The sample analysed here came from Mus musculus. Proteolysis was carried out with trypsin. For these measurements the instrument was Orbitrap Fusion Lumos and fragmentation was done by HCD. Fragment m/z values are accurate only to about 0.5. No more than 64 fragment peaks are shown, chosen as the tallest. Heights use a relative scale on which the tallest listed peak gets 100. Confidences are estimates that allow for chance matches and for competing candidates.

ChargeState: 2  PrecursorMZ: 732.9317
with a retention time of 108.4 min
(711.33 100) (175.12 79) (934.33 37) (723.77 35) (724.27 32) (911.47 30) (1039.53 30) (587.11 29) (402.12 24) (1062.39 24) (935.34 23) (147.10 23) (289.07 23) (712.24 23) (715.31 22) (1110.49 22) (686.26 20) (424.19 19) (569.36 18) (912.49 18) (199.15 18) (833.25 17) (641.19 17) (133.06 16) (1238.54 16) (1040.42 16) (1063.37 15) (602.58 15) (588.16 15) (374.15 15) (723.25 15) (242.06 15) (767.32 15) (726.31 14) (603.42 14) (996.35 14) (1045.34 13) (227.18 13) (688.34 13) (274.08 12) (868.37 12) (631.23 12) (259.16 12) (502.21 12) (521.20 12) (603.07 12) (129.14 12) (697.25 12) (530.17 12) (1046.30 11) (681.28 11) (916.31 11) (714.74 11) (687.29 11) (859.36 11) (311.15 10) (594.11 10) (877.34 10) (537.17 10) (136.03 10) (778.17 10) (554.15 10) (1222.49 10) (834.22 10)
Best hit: LLGAAQSLPAPLASR
Estimated probability: 0.99
PTMs: none
Formula: C65H113N19O19
Monoisotopic mass: 1463.8460 Da
Precursor error: +1.9 ppm
Cleavages seen: 7 of 14
Protein match: Homeobox protein ARX (Arx, O35085)
Species: Mus musculus
Precursor neutral mass: 1463.849 Da
Order taken from the database: G3-A4, P9-S14
Labelled peaks: {"y1": 175.12, "a2": 199.15, "b2": 227.18, "b6-NH3": 537.17, "b6": 554.15, "b7": 641.19, "y7": 711.33, "y7 isotope": 712.24, "parent-H2O++": 723.77, "y9": 911.47, "y9 isotope": 912.49, "y10": 1039.53, "y10 isotope": 1040.42, "y11": 1110.49, "y13": 1238.54}